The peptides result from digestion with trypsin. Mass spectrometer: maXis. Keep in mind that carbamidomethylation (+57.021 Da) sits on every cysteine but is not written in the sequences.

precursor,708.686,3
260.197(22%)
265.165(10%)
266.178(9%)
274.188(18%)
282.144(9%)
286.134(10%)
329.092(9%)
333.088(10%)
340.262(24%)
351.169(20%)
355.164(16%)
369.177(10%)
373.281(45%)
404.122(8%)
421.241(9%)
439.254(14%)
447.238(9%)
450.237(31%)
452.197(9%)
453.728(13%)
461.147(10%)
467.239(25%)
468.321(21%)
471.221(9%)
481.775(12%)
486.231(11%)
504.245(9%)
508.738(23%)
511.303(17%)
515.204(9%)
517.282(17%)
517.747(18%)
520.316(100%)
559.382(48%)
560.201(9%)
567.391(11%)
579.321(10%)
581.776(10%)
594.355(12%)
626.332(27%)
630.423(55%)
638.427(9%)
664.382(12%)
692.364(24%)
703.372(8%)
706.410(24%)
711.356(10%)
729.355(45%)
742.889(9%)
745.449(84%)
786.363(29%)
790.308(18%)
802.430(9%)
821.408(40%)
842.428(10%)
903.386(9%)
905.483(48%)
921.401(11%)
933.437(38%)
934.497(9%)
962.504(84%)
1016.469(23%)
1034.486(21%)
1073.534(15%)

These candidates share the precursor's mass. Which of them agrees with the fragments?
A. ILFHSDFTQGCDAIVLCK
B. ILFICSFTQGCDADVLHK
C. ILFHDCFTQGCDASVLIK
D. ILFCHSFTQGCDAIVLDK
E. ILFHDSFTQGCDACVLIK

Answer: C

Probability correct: 0.99
Assigned peaks:
y2	260.197
int. GCD	333.088
y3	373.281
int. QGCD	461.147
b8-H2O^2	508.738
b4	511.303
b8^2	517.747
y5	559.382
b9^2	581.776
b5	626.332
y6	630.423
y7	745.449
b6	786.363
y8	905.483
b7	933.437
y9	962.504
b8-H2O	1016.469
b8	1034.486
y10-NH3	1073.534